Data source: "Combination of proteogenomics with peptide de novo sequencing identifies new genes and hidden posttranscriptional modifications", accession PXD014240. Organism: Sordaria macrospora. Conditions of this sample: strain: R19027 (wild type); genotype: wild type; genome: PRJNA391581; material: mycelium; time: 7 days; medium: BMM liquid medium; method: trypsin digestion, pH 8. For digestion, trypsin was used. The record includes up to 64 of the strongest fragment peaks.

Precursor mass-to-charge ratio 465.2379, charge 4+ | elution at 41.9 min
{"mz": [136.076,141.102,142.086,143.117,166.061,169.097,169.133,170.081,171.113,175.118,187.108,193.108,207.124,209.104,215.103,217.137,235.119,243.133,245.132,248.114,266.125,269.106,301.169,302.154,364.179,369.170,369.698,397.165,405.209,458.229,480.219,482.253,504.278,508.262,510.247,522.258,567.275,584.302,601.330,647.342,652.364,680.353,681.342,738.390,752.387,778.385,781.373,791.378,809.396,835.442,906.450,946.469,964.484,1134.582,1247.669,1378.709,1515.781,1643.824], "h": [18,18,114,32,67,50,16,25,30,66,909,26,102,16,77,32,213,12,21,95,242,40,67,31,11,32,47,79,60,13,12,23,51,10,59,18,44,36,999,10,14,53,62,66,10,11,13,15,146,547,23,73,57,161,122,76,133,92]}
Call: DVGAHMLGLEPHPVTER - 0.99
Mods: none
Chemical formula: C80H128N24O25S
Theoretical neutral mass: 1856.9203 Da
Matched intensity: 83%
Bonds covered: 13 of 16
Protein match: Ketoreductase domain-containing protein (SMACR_06813, A0A8S8ZPS9)
Position in protein: 134-150
Taxon: Sordaria macrospora
Precursor neutral mass: 1856.922 Da
Order not shown by the fragments: D1-V2, G3-A4, T15-E16
Fragment ions:
175.12  y1
405.21  y3
504.28  y4
601.33  y5
301.17  y5 2+
738.39  y6
369.70  y6 2+
835.44  y7
964.48  y8
1134.58  y10
1247.67  y11
1378.71  y12
1515.78  y13
1643.82  y15
215.10  b2
480.22  b5
781.37  b8
584.30  y5-NH3
946.47  y8-H2O
681.34  y12-NH3 2+
187.11  a2
143.12  internal LG-CO
171.11  internal LG
207.12  internal PH-CO
209.10  internal AH
217.14  internal ML-CO
235.12  internal PH
243.13  internal LE
245.13  internal ML
266.13  internal GAH
269.11  internal HM
302.15  internal MLG
397.17  internal GAHM